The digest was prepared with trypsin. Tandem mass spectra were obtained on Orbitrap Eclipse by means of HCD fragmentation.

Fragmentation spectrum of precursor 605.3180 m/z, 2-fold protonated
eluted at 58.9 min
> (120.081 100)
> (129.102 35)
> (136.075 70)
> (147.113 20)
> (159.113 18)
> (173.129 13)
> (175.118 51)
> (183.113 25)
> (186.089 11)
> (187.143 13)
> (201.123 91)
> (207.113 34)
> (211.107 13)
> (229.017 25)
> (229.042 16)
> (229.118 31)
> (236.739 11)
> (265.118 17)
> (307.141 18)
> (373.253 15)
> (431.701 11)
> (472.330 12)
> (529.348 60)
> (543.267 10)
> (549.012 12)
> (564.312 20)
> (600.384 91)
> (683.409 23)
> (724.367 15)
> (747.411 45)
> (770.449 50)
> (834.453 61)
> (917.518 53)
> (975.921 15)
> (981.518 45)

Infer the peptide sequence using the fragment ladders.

Neutral precursor mass: 1208.621 Da, from m/z 605.3180 at charge 2+.

For the y series, read from the C-terminus and start from water plus a proton (19.018):
y1 175.118: +156.100 = R
y3 373.253: +198.135 = a mass that would fit V + V
y4 472.330: +99.077 = V
y5 529.348: +57.018 = G
y6 600.384: +71.036 = A
y7 747.411: +147.027 = M(+15.99)
y8 834.453: +87.042 = S
y9 981.518: +147.065 = F
The whole peptide (MH+) lies 228.11 above the last y ion, matching possibly D + L/I, or E + V, or M + P

These steps get as far as [gap 228.11]FSM(ox)AGV[gap 198.135]R, leaving the gaps open.

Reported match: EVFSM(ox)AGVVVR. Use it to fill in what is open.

- EV: calculated 228.111, observed 228.11
- VV: calculated 198.137, observed 198.135
The whole peptide comes to 1208.622 Da, against 1208.621 measured.

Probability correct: 99%
Annotation: 120.08 is F immonium, 175.12 is y1, 201.12 is a2, 211.11 is b2-H2O, 229.12 is b2, 373.25 is y3, 472.33 is y4, 529.35 is y5, 600.38 is y6, 747.41 is y7, 770.45 is y8-CH4SO, 834.45 is y8, 917.52 is y9-CH4SO, 981.52 is y9